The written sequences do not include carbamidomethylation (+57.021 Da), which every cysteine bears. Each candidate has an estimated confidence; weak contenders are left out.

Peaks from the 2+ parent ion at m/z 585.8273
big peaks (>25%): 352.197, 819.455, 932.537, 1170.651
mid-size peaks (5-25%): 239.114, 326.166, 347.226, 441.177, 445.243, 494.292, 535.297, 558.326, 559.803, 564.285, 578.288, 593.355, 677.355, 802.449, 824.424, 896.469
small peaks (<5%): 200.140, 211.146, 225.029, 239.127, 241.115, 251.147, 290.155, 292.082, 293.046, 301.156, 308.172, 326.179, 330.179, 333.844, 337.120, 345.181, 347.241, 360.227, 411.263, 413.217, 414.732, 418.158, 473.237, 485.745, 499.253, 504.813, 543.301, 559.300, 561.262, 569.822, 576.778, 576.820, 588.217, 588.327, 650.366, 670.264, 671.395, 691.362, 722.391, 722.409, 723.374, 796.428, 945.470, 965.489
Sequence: THLPDFIISK, highly likely; or THLPDIFISK, less likely
Two adjacent residues could be the other way round.
Mods: none | Chemical formula: C55H87N13O15 | Theoretical neutral mass: 1169.6445 Da | Mass error: -3.8 ppm | Backbone bonds with an ion: 6 of 9 | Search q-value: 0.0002
Annotated peaks, taking the likeliest candidate: 239.114 (b2); 251.147 (int. HL); 347.226 (y3); 352.197 (b3); 473.237 (int. LPDF); 535.297 (y9++); 564.285 (b5); 576.820 (prec-H2O++); 722.409 (y6); 796.428 (a7); 819.455 (y7); 824.424 (b7); 932.537 (y8); 1170.651 (prec)

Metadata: Derived from Bos taurus. The proteins were cleaved with trypsin. Recorded on timsTOF Pro.